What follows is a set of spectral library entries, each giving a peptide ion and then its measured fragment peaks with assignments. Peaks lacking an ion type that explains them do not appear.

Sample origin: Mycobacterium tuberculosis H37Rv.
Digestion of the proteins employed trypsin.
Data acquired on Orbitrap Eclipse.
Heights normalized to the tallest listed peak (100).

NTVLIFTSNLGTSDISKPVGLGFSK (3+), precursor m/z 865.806
1) mz:120.081 h:31 annotation:immonium F
2) mz:129.102 h:20 annotation:y1-H2O
3) mz:143.118 h:8 annotation:int(LG-CO)
4) mz:147.113 h:11 annotation:y1
5) mz:169.133 h:10 annotation:int(PV-CO)
6) mz:171.113 h:8 annotation:int(LG)
7) mz:173.129 h:7 annotation:int(TV-CO)
8) mz:183.113 h:8 annotation:int(TV-H2O)
9) mz:185.165 h:16 annotation:int(VL-CO)
10) mz:188.103 h:24 annotation:a2
11) mz:197.129 h:9 annotation:int(PV)
12) mz:198.087 h:47 annotation:b2-H2O
13) mz:199.072 h:7 annotation:b2-NH3
14) mz:199.180 h:14 annotation:int(LI-CO)
15) mz:200.139 h:10 annotation:int(NL-CO)
16) mz:201.124 h:16 annotation:int(TV)
17) mz:202.082 h:8 annotation:int(SN)
18) mz:213.160 h:15 annotation:int(VL)
19) mz:216.098 h:66 annotation:b2
20) mz:216.135 h:12 annotation:y2-H2O
21) mz:221.128 h:10 annotation:int(FT-CO)
22) mz:227.175 h:11 annotation:int(LI)
23) mz:228.135 h:15 annotation:int(NL)
24) mz:233.165 h:11 annotation:int(IF-CO)
25) mz:234.145 h:17 annotation:y2
26) mz:249.123 h:13 annotation:int(FT)
27) mz:254.151 h:8 annotation:int(PVG)
28) mz:261.160 h:6 annotation:int(IF)
29) mz:287.172 h:21 annotation:a3
30) mz:296.197 h:7 annotation:int(TVL-H2O)
31) mz:297.156 h:55 annotation:b3-H2O
32) mz:303.130 h:8 annotation:int(TSN)
33) mz:314.208 h:6 annotation:int(TVL)
34) mz:315.167 h:70 annotation:b3
35) mz:361.137 h:7 annotation:int(GTSD)
36) mz:367.236 h:6 annotation:int(PVGL)
37) mz:381.215 h:8 annotation:y3
38) mz:410.242 h:10 annotation:b4-H2O
39) mz:411.228 h:9 annotation:b4-NH3
40) mz:428.252 h:31 annotation:b4
41) mz:438.236 h:25 annotation:y4
42) mz:523.320 h:6 annotation:b5-H2O
43) mz:551.318 h:11 annotation:y5
44) mz:571.325 h:6 annotation:int(PVGLGF)
45) mz:608.342 h:38 annotation:y6
46) mz:659.359 h:6 annotation:y13-NH3++
47) mz:786.446 h:13 annotation:y8-H2O
48) mz:804.464 h:100 annotation:y8
49) mz:860.457 h:8 annotation:y17++
50) mz:932.555 h:14 annotation:y9
51) mz:954.514 h:7 annotation:y19++
52) mz:1019.586 h:27 annotation:y10
53) mz:1028.048 h:8 annotation:y20++
54) mz:1132.671 h:15 annotation:y11
55) mz:1247.701 h:10 annotation:y12
56) mz:1334.734 h:15 annotation:y13
57) mz:1435.780 h:7 annotation:y14
58) mz:1436.779 h:7 annotation:y14 13C
59) mz:1492.794 h:18 annotation:y15
Posterior probability: 0.99

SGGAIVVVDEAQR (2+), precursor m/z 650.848
1) mz:145.061 h:4 annotation:b2
2) mz:175.119 h:14 annotation:y1
3) mz:186.088 h:10 annotation:int(GGA)
4) mz:202.083 h:24 annotation:b3
5) mz:245.125 h:14 annotation:a4
6) mz:255.110 h:8 annotation:b4-H2O
7) mz:273.120 h:47 annotation:b4
8) mz:314.173 h:22 annotation:int(VVD)
9) mz:358.211 h:12 annotation:a5
10) mz:368.195 h:5 annotation:b5-H2O
11) mz:374.217 h:7 annotation:y3
12) mz:386.205 h:23 annotation:b5
13) mz:443.215 h:13 annotation:int(VVDE)
14) mz:444.170 h:5 annotation:int(DEAQ)
15) mz:467.263 h:6 annotation:b6-H2O
16) mz:503.259 h:19 annotation:y4
17) mz:618.285 h:16 annotation:y5
18) mz:717.356 h:39 annotation:y6
19) mz:816.423 h:88 annotation:y7
20) mz:915.491 h:100 annotation:y8
21) mz:1028.576 h:22 annotation:y9
Posterior probability: 0.99

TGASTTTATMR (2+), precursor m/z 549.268
1) mz:129.067 h:3 annotation:int(GA)
2) mz:131.082 h:22 annotation:a2
3) mz:159.076 h:82 annotation:b2
4) mz:175.119 h:12 annotation:y1
5) mz:212.103 h:7 annotation:b3-H2O
6) mz:216.098 h:4 annotation:int(GAS)
7) mz:230.114 h:35 annotation:b3
8) mz:299.134 h:10 annotation:b4-H2O
9) mz:317.145 h:11 annotation:b4
10) mz:400.185 h:5 annotation:b5-H2O
11) mz:407.210 h:9 annotation:y3
12) mz:478.246 h:23 annotation:y4
13) mz:540.266 h:12 annotation:prec-H2O++
14) mz:579.293 h:53 annotation:y5
15) mz:680.341 h:94 annotation:y6
16) mz:781.389 h:78 annotation:y7
17) mz:850.409 h:5 annotation:y8-H2O
18) mz:868.422 h:100 annotation:y8
19) mz:939.458 h:40 annotation:y9
20) mz:996.474 h:17 annotation:y10
Posterior probability: 0.99

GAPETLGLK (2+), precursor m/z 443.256
1) mz:129.066 h:7 annotation:b2
2) mz:129.102 h:25 annotation:y1-H2O
3) mz:130.086 h:15 annotation:y1-NH3
4) mz:147.113 h:25 annotation:y1
5) mz:260.200 h:4 annotation:y2
6) mz:272.163 h:8 annotation:int(TLG)
7) mz:310.142 h:4 annotation:int(PET-H2O)
8) mz:317.219 h:20 annotation:y3
9) mz:328.152 h:14 annotation:int(PET)
10) mz:370.223 h:11 annotation:y7-H2O++
11) mz:379.228 h:100 annotation:y7++
12) mz:401.204 h:3 annotation:int(ETLG)
13) mz:430.304 h:12 annotation:y4
14) mz:441.233 h:3 annotation:int(PETL)
15) mz:498.258 h:8 annotation:int(PETLG)
16) mz:531.351 h:47 annotation:y5
17) mz:611.339 h:5 annotation:int(PETLGL)
18) mz:642.382 h:9 annotation:y6-H2O
19) mz:660.394 h:49 annotation:y6
20) mz:757.446 h:33 annotation:y7
Posterior probability: 0.99